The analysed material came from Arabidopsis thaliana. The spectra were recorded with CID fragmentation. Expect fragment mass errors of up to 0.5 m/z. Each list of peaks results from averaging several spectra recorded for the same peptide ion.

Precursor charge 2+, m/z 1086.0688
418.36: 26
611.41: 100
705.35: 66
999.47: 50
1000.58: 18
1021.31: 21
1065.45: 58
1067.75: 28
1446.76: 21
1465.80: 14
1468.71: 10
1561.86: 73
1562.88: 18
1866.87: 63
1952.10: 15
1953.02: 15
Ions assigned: 611.41 (y2) | 418.36 (b1) | 705.35 (b4) | 999.47 (b6) | 1067.75 (y6-18) | 1000.58 (b6 M+1)
Possible peptides:
1) [iTRAQ8plex]-IGDDFFSFIVDC[Carbamidomethyl]K[iTRAQ8plex] [strong, 90%]
Mods: an iTRAQ 8-plex tag on the N-terminus, carbamidomethylation on C12 and an iTRAQ 8-plex tag on K13
Elemental formula: C86[13C]14H151N21[15N]2O28S
Monoisotopic mass: 2170.1230 Da
Share of listed intensity explained: 48%
Organism: Arabidopsis thaliana
Residues whose order the peaks leave open: G2-D4, S7-D11, C12-K13